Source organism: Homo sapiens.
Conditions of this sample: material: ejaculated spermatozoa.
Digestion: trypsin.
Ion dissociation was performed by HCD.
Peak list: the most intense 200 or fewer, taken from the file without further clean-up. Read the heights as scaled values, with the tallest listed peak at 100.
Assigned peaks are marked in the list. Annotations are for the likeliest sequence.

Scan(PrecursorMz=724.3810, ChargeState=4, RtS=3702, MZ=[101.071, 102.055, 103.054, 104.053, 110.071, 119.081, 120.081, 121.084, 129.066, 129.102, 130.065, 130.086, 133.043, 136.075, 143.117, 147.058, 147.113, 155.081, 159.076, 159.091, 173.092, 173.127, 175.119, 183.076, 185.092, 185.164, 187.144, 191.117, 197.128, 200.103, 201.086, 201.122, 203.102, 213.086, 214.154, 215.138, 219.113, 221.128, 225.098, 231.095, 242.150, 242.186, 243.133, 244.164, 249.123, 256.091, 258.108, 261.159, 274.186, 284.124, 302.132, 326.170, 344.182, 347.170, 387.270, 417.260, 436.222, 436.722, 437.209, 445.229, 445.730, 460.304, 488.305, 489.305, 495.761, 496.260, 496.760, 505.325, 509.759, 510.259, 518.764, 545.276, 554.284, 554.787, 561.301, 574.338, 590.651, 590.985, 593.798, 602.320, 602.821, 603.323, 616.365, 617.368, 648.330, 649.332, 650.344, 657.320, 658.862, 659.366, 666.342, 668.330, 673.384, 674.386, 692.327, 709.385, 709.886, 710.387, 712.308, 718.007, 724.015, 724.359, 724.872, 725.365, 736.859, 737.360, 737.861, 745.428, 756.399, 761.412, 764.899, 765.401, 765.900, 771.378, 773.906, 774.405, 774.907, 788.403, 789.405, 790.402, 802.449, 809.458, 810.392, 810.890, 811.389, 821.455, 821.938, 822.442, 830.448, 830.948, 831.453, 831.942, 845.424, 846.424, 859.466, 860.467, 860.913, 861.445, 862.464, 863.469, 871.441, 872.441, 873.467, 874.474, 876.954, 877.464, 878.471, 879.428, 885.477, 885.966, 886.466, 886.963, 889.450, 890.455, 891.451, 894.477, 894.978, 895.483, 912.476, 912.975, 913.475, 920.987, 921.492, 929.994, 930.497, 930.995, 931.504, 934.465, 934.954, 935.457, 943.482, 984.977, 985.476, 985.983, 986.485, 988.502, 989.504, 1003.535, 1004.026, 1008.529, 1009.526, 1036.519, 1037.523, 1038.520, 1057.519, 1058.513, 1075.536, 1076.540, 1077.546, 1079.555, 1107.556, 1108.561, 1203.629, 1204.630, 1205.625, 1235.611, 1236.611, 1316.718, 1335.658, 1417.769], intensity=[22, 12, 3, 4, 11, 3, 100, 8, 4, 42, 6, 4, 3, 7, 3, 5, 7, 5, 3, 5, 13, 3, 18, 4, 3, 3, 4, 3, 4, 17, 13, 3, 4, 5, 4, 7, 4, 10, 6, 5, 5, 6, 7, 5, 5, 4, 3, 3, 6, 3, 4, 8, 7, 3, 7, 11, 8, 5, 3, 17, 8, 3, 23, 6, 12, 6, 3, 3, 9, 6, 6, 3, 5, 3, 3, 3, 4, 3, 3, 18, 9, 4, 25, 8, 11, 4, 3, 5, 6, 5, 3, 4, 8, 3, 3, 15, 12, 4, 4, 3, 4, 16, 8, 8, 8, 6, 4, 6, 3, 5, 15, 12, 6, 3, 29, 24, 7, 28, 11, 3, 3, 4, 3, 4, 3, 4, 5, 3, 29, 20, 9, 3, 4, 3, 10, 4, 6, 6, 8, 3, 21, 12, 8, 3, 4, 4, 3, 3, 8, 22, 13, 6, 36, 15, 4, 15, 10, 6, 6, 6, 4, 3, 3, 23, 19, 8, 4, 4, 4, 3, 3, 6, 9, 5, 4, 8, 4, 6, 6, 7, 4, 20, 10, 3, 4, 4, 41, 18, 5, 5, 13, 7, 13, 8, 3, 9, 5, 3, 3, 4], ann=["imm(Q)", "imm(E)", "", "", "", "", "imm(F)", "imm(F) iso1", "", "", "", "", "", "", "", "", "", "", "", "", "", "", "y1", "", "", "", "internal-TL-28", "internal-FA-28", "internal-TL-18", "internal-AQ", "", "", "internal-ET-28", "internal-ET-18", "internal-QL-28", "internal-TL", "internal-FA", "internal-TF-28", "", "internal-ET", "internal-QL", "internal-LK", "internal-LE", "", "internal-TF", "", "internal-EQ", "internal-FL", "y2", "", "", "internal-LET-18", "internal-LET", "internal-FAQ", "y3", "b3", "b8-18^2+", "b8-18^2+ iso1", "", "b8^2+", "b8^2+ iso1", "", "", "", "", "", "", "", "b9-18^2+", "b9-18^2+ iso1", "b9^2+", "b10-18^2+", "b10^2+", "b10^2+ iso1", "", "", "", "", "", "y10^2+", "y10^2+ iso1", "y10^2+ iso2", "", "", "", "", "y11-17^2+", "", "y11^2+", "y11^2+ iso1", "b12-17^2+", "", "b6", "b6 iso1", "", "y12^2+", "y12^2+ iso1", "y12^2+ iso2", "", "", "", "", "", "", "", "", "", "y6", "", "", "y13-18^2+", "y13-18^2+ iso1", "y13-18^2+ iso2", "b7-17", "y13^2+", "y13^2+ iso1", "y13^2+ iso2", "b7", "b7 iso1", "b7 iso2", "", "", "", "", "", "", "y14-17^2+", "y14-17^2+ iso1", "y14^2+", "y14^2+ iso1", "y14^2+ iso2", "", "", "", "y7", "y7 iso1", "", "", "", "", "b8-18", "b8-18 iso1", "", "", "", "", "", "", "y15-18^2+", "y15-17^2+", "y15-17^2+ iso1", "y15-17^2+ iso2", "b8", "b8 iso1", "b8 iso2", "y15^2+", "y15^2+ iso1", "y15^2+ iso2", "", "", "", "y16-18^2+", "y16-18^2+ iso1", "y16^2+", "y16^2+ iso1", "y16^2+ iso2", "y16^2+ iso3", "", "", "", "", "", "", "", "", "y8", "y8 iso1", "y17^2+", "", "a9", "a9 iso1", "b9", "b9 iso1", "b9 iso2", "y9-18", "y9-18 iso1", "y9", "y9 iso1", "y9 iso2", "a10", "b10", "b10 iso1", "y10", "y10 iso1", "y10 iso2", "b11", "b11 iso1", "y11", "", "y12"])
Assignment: RFLAQGDTFAQLETLKSENEQTLVR
Match probability: 99%
PTMs: none; Explained intensity: 68%; Backbone bonds with an ion: 18 of 24; Source protein: Outer dynein arm-docking complex subunit 3 (ODAD3, A5D8V7); Stretches of unproven order: R1-L3, A4-G6, E20-T22